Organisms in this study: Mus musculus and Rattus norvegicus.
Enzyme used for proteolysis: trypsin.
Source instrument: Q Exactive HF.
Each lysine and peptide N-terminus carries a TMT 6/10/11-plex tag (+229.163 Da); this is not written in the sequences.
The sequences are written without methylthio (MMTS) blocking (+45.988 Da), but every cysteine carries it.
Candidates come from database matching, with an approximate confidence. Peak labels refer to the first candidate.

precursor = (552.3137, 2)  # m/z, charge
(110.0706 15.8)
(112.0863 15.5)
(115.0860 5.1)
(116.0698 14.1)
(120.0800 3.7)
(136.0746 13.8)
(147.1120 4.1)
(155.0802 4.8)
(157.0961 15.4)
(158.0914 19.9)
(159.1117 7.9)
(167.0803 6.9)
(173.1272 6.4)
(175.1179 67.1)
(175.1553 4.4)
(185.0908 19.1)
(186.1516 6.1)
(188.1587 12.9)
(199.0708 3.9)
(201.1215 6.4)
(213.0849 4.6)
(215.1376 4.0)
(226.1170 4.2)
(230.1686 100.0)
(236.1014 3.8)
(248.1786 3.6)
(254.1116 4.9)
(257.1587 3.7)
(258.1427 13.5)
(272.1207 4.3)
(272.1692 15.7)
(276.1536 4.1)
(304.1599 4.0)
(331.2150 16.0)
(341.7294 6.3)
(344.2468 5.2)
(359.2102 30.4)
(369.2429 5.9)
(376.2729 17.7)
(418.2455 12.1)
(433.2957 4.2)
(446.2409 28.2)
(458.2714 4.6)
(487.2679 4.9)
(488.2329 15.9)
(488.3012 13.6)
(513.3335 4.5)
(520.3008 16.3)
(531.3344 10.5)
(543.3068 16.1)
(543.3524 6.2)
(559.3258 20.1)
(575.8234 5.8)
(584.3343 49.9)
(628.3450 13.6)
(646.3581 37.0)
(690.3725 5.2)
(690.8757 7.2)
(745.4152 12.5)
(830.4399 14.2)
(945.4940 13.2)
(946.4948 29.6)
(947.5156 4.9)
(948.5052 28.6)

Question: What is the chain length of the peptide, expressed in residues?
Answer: The peptide is 8 residues long.

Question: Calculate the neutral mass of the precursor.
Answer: That works out to 1102.613 Da: (m/z − 1.00728) × 2.

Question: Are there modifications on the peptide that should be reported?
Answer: The answer is no.

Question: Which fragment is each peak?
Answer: 112.0863 -> immonium R-NH3, 158.0914 -> y1-NH3, 175.1179 -> y1, 230.1686 -> tag ion, 254.1116 -> SPS-H2O internal, 257.1587 -> y2-NH3, 272.1207 -> SPS internal, 331.2150 -> a1, 359.2102 -> b1, 418.2455 -> a2, 446.2409 -> b2, 458.2714 -> y4, 531.3344 -> a3, 543.3068 -> parent-H2O 2+, 559.3258 -> b3, 628.3450 -> b4-H2O, 646.3581 -> b4, 745.4152 -> y7, 830.4399 -> b6

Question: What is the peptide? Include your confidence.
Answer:
- ESLSPSVR: 95%

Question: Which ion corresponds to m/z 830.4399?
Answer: The ion at m/z 830.4399 is b6, corresponding to the first 6 residues (ESLSPS), charge 1+.

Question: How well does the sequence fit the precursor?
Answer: We calculate m/z 552.3165, so the error is -5.1 ppm.

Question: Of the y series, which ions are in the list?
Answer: y1, y4 and y7.

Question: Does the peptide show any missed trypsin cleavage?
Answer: Zero.